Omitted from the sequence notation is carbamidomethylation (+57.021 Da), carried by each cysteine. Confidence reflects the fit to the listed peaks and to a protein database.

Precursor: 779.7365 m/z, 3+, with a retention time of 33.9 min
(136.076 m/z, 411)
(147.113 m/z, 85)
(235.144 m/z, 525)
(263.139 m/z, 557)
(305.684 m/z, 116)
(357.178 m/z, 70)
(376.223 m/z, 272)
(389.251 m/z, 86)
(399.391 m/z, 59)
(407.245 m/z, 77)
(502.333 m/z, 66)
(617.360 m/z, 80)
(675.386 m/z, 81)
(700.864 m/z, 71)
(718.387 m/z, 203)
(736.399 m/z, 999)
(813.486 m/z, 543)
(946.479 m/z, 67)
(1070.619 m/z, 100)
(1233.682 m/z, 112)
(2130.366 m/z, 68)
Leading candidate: VYLAPDGTSAEYGSIPVDINKK, 90%
Modifications: none
Monoisotopic mass: 2336.1900 Da
Precursor error: -1.0 ppm
Explained intensity: 63%
Cleavages seen: 9 of 21
Residues whose order the peaks leave open: V1-Y2, A4-E11, G13-I15, P16-V17, N20-K21
Fragment annotation:
  136.076 imm(Y)
  147.113 y1
  235.144 a2
  263.139 b2
  376.223 b3
  389.251 y3
  407.245 y7++
  502.333 y4
  617.360 y5
  813.486 y7
  1070.619 y10
  1233.682 y11

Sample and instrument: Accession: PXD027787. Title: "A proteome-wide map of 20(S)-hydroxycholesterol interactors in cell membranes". Taxon: Mus musculus. Sample conditions: strain: NIH3T3; material: cell lysate; extract: biotinylated 20(S)-hydroxycholesterol probe pulldown. The peptides come from proteins digested with trypsin. Fragment ions were generated by HCD.